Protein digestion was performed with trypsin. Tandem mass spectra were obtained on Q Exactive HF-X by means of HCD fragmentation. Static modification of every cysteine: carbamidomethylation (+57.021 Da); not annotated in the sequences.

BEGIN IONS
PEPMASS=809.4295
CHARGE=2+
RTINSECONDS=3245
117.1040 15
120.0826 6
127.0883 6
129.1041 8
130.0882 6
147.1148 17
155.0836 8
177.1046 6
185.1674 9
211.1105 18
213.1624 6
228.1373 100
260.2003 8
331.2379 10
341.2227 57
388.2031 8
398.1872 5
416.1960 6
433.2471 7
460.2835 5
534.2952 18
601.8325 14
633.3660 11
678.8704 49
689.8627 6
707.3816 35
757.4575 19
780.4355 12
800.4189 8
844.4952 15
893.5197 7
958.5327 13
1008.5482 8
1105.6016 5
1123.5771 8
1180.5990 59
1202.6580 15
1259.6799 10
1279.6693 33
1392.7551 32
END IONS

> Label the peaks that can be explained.
120.0826 immonium F | 129.1041 y1-H2O | 130.0882 y1-NH3 | 147.1148 y1 | 177.1046 a2 | 260.2003 y2 | 331.2379 y3 | 388.2031 a5 | 398.1872 b5-H2O | 416.1960 b5 | 460.2835 y4 | 601.8325 y11++ | 678.8704 y13++ | 707.3816 y14++ | 757.4575 y7 | 800.4189 parent-H2O++ | 844.4952 y8 | 958.5327 y9 | 1105.6016 y10 | 1202.6580 y11 | 1259.6799 y12

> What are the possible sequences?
{"GFGPGPFNSPSLEAIK": 0.99}

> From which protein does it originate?
Endolytic murein transglycosylase (mltG, A0AAW9K061, Carnobacterium maltaromaticum), residues 325 to 340.

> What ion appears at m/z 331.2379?
What appears at m/z 331.2379 is y3, namely the last 3 residues (AIK), charge 1+.

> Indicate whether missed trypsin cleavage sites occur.
The peptide contains none.

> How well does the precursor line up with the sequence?
With a calculated m/z of 809.4172, the error comes to +15.2 ppm.